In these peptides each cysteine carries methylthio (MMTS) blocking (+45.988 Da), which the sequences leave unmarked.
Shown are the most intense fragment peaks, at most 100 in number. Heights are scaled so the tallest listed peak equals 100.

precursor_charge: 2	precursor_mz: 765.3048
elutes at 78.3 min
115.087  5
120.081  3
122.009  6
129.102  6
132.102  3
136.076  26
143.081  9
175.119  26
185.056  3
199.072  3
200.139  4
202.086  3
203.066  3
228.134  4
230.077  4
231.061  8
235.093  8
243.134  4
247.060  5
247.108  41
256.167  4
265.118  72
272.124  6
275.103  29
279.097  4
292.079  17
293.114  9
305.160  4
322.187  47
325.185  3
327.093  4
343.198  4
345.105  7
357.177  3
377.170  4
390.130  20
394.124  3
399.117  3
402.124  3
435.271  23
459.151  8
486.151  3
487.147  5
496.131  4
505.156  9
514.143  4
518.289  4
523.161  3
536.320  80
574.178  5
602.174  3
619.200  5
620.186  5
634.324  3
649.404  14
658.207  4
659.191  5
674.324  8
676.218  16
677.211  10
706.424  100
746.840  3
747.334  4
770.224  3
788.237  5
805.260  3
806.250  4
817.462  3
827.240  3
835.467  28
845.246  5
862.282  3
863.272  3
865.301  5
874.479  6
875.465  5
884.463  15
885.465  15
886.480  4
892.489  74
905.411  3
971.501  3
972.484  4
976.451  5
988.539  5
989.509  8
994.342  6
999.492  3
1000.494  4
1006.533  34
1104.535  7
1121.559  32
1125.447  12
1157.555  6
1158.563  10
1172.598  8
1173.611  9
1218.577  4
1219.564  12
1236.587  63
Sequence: AACICAEEEKEEL
Probability: 0.90
Could also be: -
Precursor error: +2.1 ppm | Bond coverage: 6 of 12 | Organism: Rattus norvegicus | Measured neutral mass: 1528.595 Da | Stretches of unproven order: E7-E12
Identified fragments: 115.087 -> a(2) | 132.102 -> y(1) | 143.081 -> b(2) | 243.134 -> y(2)-18 | 292.079 -> b(3) | 905.411 -> y(7) | 976.451 -> y(8) | 1125.447 -> y(9)
Another precursor seems to contribute: VDGVSADPIPESWR/2 at m/z 764.38, with 175.119 -> y(1) | 272.124 -> b(3) | 674.324 -> y(5) | 884.463 -> y(7) | 999.492 -> y(8) | 1157.555 -> y(10)

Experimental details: Species of origin: Rattus norvegicus. Sample conditions: strain: BXH6 recombinant inbred; material: liver; genotype: wild type. Digestion of the proteins employed trypsin. Fragment spectra were generated by HCD and measured on Orbitrap Exploris 480.